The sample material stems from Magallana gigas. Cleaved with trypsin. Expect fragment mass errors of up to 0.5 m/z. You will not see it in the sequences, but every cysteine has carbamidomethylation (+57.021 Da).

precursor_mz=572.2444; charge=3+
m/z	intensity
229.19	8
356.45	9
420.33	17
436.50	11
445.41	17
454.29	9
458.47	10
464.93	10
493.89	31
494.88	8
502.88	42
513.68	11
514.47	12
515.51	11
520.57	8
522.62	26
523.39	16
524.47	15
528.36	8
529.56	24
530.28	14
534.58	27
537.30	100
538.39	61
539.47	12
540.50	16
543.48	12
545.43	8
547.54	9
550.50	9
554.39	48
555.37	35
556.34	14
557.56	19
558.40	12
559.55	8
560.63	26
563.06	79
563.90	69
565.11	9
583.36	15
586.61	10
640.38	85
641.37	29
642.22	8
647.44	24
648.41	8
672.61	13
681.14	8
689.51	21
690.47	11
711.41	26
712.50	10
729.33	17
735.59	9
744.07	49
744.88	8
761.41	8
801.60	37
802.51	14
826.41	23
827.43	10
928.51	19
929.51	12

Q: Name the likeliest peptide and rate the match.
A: LDKNEECDAGYTGDK, confident, 99%

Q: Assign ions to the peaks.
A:
- 229.19: b2
- 356.45: y7++
- 420.33: y4
- 445.41: b7++
- 454.29: b4-NH3
- 493.89: y9++
- 502.88: b8++
- 583.36: y5
- 640.38: y6
- 641.37: y6 M+1
- 711.41: y7 or b6-H2O
- 729.33: b6
- 744.07: y13++
- 801.60: y14++
- 826.41: y8
- 827.43: y8 M+1

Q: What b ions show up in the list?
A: b2, b6, b7 and b8.

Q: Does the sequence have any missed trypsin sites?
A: 1, C-terminal to K3.

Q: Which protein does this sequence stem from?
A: ADAM 17-like protease (A0A8W8II87), residues 467 to 481; it is shared, with other genes numbering 3.

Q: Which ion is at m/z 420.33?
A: What appears at m/z 420.33 is y4, namely the last 4 residues (TGDK), charge 1+.